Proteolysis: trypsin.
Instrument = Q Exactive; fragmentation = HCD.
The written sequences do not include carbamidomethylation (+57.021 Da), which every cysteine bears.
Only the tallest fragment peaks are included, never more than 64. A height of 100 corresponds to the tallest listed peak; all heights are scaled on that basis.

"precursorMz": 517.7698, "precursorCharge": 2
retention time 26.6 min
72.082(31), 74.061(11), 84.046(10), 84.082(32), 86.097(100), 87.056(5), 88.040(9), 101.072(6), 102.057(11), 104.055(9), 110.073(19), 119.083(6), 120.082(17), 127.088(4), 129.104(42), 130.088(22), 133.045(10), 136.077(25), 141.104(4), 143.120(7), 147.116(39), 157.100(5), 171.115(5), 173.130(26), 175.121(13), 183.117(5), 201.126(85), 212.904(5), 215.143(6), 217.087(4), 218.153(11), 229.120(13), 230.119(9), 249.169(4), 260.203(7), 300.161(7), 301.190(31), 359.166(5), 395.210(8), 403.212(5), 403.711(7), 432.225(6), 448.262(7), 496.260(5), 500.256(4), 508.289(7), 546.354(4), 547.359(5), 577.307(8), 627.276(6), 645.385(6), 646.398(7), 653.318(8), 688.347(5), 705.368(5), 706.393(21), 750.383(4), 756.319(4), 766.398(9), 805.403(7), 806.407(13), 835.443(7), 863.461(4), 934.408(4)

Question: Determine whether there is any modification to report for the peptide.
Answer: Negative.

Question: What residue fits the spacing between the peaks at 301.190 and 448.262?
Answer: Here the gap is 147.072, a match for phenylalanine (F) with its residue mass of 147.068.

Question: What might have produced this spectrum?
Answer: {"DITQEFPGK": "99%"}

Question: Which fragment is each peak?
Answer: 86.097 = Imm-L/I, 201.126 = a(2), 129.104 = y(1)-H2O, 147.116 = y(1), 84.082 = Imm-K-NH3, 301.190 = y(3), 130.088 = y(1)-NH3, 120.082 = Imm-F, 806.407 = y(7), 229.120 = b(2), 102.057 = Imm-E, 74.061 = Imm-T, 84.046 = Imm-E-H2O, 88.040 = a(1), 577.307 = y(5), 448.262 = y(4), 403.711 = y(7)++, 101.072 = Imm-Q, 705.368 = y(6), 688.347 = y(6)-NH3

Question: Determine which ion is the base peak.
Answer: m/z 86.097 is Imm-L/I: the immonium ion of leucine or isoleucine.